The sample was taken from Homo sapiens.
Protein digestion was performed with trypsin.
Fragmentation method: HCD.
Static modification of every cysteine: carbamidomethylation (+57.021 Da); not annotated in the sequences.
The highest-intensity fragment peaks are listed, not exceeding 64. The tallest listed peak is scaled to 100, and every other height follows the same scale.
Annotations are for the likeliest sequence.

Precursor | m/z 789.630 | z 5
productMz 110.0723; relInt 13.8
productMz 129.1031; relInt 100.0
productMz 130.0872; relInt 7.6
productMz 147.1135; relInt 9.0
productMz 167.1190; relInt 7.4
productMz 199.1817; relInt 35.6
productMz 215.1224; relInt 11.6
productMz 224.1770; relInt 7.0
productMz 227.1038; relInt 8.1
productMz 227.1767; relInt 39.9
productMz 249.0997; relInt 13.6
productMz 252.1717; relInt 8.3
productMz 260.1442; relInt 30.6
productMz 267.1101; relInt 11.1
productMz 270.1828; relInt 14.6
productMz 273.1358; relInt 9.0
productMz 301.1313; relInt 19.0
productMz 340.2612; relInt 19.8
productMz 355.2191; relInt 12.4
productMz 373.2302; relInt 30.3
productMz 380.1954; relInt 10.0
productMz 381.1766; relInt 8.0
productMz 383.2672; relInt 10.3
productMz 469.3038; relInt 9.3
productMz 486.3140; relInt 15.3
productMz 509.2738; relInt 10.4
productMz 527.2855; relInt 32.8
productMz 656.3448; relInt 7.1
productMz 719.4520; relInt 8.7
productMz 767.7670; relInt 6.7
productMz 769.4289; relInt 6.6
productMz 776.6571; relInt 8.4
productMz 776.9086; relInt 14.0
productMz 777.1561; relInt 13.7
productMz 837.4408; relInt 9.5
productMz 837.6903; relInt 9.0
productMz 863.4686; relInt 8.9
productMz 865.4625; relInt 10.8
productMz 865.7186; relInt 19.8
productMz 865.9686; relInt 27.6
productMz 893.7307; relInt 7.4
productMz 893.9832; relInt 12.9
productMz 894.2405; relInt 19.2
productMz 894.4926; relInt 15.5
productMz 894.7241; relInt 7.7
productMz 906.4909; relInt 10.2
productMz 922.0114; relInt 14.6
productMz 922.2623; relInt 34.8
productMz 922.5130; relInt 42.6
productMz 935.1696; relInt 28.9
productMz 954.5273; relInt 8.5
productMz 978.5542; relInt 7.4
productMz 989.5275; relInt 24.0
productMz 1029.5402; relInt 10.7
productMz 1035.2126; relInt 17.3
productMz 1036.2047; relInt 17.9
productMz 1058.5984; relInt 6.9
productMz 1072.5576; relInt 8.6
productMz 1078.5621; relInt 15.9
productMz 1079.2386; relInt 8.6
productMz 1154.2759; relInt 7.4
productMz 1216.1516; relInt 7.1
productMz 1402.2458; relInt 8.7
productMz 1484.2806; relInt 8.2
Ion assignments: {"129.1031": "y1-18", "527.2855": "y5", "260.1442": "b2", "373.2302": "b3", "935.1696": "y24(3+)", "989.5275": "y25(3+)", "340.2612": "int LII", "1035.2126": "y26(3+)", "486.3140": "b4", "110.0723": "immonium H", "355.2191": "b3-18", "1029.5402": "y9", "509.2738": "y5-18", "380.1954": "int LEH", "469.3038": "int IILE", "147.1135": "y1", "863.4686": "y22(3+)", "1402.2458": "y24(2+)", "381.1766": "int PGPE", "130.0872": "y1-17", "978.5542": "y16-17(2+)", "767.7670": "y19(3+)"}
Candidate sequences:
  MKLIILEHYSQASEWAAKYIRNRIIQFNPGPEK (90%)
Modified residues: none; Elemental formula: C181H283N49O48S; Intensity explained: 42%; Bonds covered: 11 of 32; Source protein: Glucosamine-6-phosphate deaminase 1 (GNPDA1, P46926); Organism: Homo sapiens; Observed mass: 3943.114 Da; Order not fixed by the main ion series: M1-K2, I5-E7, S10-Q11, A12-E14, W15-I24, I25-N28, P29-E32